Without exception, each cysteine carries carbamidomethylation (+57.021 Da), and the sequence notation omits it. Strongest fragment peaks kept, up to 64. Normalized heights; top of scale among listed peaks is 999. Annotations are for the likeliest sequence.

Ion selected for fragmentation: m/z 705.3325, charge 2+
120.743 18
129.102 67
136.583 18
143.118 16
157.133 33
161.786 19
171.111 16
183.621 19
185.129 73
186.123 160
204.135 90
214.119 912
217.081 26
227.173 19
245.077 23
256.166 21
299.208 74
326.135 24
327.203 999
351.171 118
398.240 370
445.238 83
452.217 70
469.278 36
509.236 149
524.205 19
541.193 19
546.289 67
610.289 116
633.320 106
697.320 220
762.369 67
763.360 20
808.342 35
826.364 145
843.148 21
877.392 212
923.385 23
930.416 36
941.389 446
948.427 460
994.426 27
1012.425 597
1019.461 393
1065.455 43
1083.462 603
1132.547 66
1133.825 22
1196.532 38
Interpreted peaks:
204.14	y2 +GK
351.17	y3 +M(ox)
452.22	y4 +T
509.24	y5 +G
610.29	y6 +T
697.32	y7 +S
826.36	y8 +E
941.39	y9 +D
1012.43	y10 +A
1083.46	y11 +A
214.12	b2 +(carb)-GI
327.20	b3 +L
398.24	b4 +A
469.28	b5 +A
129.10	y1-H2O
445.24	y5-CH4SO
546.29	y6-CH4SO
633.32	y7-CH4SO
762.37	y8-CH4SO
877.39	y9-CH4SO
923.39	y9-H2O
948.43	y10-CH4SO
994.43	y10-H2O
1019.46	y11-CH4SO
1065.46	y11-H2O
1132.55	y12-CH4SO
186.12	a2
299.21	a3
157.13	int(LA-CO)
185.13	int(LA)
217.08	int(ES)
245.08	int(DE)
256.17	int(LAA)
Likeliest peptide: (carb)-GILAADESTGTM(ox)GK, probability 90%
Modified residues: carbamylation on the N-terminus and oxidation on M12
Chemical formula: C56H96N16O24S
Calculated mass: 1408.6504 Da
Precursor error: +0.0 ppm
Backbone bonds with an ion: 11 of 13
Residues whose order the peaks leave open: G1-I2, G13-K14

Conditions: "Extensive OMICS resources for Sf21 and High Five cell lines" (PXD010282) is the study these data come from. Species listed for the study: Spodoptera frugiperda and Trichoplusia ni. Sample details: strain: High Five; material: cells; extract: tryptic peptides, high pH reversed-phase prefractionated; method: MaxQuant Andromeda peak list, HCD FTMS. Proteins were cut into peptides with trypsin. Fragments with a clear isotope pattern were recalculated as singly charged ions.